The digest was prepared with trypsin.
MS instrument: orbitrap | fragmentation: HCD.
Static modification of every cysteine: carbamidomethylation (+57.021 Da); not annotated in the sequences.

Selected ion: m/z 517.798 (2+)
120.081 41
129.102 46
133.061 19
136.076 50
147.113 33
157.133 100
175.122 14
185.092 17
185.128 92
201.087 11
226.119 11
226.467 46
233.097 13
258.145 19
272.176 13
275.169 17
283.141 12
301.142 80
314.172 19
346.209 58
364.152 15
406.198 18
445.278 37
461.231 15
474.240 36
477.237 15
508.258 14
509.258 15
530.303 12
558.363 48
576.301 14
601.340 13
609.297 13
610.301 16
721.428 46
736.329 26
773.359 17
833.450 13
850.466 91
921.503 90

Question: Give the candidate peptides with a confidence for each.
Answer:
#1 IAEYLVAQK (0.99)

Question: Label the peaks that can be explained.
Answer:
y1-H2O	129.102
imm(Y)	136.076
y1	147.113
a2	157.133
b2	185.128
internal AE	201.087
y2-NH3	258.145
y2	275.169
b3	314.172
y3	346.209
internal AEY	364.152
internal EYL	406.198
y4	445.278
b4	477.237
y5	558.363
y6	721.428
y7-NH3	833.450
y7	850.466
y8	921.503

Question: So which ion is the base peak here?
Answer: That's a2 at m/z 157.133, in other words the first 2 residues (IA), charge 1+, minus CO.

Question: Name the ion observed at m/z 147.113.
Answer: Identity of m/z 147.113: y1 - the last residue (K), charge 1+.